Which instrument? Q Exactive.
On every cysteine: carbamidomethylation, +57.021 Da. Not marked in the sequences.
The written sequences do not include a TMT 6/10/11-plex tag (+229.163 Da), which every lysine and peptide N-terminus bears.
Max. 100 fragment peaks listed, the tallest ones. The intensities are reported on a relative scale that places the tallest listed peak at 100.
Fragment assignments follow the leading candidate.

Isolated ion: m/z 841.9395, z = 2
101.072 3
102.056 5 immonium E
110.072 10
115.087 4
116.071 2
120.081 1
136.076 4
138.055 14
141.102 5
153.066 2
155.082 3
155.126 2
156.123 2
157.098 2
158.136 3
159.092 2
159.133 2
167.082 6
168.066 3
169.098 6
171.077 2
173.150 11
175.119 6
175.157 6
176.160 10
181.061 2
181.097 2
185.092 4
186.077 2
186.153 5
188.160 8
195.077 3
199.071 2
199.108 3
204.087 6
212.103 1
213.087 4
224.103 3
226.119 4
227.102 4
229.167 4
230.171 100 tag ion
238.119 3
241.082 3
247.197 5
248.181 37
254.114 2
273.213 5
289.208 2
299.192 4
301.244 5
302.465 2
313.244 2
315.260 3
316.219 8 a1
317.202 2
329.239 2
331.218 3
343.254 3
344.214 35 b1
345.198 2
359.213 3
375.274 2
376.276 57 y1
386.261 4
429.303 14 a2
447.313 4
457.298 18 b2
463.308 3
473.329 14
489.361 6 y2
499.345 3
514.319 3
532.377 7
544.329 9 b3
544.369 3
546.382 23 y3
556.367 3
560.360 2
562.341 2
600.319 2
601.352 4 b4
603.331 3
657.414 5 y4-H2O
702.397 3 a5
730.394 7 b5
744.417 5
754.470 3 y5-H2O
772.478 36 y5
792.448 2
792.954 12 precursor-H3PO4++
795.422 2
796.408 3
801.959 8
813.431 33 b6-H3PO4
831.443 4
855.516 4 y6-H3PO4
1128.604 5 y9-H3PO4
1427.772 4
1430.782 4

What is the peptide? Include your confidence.
NISGET(ph)PEGIK
Estimated probability: 0.99

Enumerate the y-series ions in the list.
y1, y2, y3 and y5.